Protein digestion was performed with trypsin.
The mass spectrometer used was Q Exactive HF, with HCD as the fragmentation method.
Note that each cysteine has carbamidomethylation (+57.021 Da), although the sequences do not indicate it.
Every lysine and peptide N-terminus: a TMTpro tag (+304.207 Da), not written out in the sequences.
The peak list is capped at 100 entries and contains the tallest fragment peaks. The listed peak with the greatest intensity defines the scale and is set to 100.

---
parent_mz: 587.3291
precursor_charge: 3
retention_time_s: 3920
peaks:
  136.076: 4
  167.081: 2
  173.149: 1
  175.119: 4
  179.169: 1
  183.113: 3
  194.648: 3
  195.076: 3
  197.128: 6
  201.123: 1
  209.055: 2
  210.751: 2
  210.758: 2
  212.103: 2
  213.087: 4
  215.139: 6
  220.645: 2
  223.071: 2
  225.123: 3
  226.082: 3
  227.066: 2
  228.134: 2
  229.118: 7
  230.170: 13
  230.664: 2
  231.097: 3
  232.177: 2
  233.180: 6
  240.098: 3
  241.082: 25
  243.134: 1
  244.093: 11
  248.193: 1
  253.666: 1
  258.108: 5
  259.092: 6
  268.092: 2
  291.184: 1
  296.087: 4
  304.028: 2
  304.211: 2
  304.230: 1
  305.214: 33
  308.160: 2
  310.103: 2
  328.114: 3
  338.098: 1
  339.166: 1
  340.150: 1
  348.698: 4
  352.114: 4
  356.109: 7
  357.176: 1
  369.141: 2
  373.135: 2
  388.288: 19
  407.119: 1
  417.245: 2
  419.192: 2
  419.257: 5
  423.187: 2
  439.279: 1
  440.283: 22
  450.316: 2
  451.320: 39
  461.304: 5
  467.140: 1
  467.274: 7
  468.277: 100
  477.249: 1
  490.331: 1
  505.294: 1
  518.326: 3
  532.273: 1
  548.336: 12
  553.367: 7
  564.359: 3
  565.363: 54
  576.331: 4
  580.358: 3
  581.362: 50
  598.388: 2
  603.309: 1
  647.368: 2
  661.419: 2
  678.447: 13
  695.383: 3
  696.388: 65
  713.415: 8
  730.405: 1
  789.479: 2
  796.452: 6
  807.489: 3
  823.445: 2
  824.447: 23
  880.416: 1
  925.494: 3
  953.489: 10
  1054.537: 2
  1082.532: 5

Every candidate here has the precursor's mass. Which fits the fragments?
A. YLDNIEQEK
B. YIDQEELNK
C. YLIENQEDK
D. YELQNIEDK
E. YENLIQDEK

Select B (YIDQEELNK). Matching the b and y ions to the spectrum gives 5 for A, 10 for B, 5 for C, 3 for D and 6 for E.

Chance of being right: 99%
Fragment assignments: 136.076 is immonium Y, 201.123 is internal ID-CO, 215.139 is internal EL-CO, 225.123 is internal EL-H2O, 228.134 is internal LN, 229.118 is internal ID, 231.097 is internal EE-CO, 240.098 is internal QE-H2O, 241.082 is internal EE-H2O, 243.134 is internal EL, 244.093 is internal DQ, 258.108 is internal QE, 259.092 is internal EE, 305.214 is cleaved tag, 357.176 is internal IDQ, 373.135 is internal DQE, 440.283 is a1, 451.320 is y1, 468.277 is b1, 548.336 is y2-NH3, 553.367 is a2, 565.363 is y2, 581.362 is b2, 661.419 is y3-NH3, 678.447 is y3, 696.388 is b3, 789.479 is y4-H2O, 796.452 is a4, 807.489 is y4, 824.447 is b4, 925.494 is a5, 953.489 is b5, 1054.537 is a6, 1082.532 is b6
Looks chimeric with: NVETMNYADIER, 3+, precursor 586.96. Ions: 175.119 is y1, 417.245 is y3, 518.326 is b2, 532.273 is y4, 603.309 is y5, 647.368 is b3, 880.416 is y7